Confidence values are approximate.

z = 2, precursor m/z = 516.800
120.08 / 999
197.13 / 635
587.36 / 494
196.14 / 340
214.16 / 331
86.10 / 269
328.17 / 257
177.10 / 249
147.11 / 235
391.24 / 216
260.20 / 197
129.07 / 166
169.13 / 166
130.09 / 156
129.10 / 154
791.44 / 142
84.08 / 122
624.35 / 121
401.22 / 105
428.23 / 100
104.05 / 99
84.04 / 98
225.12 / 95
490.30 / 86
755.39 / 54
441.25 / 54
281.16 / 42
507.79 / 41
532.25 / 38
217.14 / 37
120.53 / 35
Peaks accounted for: imm F (120.08), int PV (197.13), y5 (587.36), a2 (214.16), imm L/I (86.10), int PVM (328.17), y1 (147.11), y3 (391.24), y2 (260.20), int PV-CO (169.13), y1-NH3 (130.09), y1-H2O (129.10), y7 (791.44), imm K-NH3 (84.08), b6-H2O (624.35), int GFPV (401.22), b4-H2O (428.23), imm M (104.05), imm Q-NH3 (84.04), b2-NH3 (225.12), y4 (490.30), b7-H2O (755.39), int PVML (441.25), b3-H2O (281.16), parent-H2O++ (507.79)
Top hit: QIGFPVMLK [almost certain, 99%]
Elemental formula: C49H81N11O11S
Calculated mass: 1031.5838 Da
Bonds covered: 6 of 8
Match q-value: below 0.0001
From protein: pyruvate carboxylase (BN1205_032410, V4YQK1)
Residues: 359-367
Organism: Toxoplasma gondii
Precursor neutral mass: 1031.585 Da

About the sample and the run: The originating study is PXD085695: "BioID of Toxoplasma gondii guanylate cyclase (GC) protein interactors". The origin of the sample is Toxoplasma gondii RH. The digest was prepared with trypsin. The spectra were recorded on Q Exactive.